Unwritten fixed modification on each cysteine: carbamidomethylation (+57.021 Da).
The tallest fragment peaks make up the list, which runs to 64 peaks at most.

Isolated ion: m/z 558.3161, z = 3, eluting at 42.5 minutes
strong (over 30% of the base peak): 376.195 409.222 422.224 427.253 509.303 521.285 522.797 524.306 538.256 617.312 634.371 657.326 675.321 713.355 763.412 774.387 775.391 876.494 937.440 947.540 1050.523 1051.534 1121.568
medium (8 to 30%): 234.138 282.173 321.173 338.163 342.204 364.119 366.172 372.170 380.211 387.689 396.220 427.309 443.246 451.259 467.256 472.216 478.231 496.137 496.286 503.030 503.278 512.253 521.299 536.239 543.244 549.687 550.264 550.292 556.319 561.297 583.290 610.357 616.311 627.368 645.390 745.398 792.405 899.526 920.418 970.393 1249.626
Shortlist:
* KVPVQALYVHESFR (prob. 90%)
Mods: none | Formula: C78H121N21O20 | Monoisotopic mass: 1671.9097 Da | Precursor error: +10.0 ppm | Intensity explained: 34% | Cleavages seen: 8 of 13 | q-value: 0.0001 | Stretches of unproven order: K1-V4, S12-R14
Marked peaks: 338.163 (y5^2), 366.172 (internal VHE), 396.220 (internal PVQA), 409.222 (y3), 509.303 (internal PVQAL), 538.256 (y4), 561.297 (y9^2), 616.311 (y10-H2O^2), 675.321 (y5), 774.387 (y6), 899.526 (b8), 920.418 (y7-NH3), 937.440 (y7), 1050.523 (y8), 1051.534 (y8 M+1), 1121.568 (y9), 1249.626 (y10)

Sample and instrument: Proteins were subjected to digestion with trypsin. Analysis was carried out on timsTOF Pro.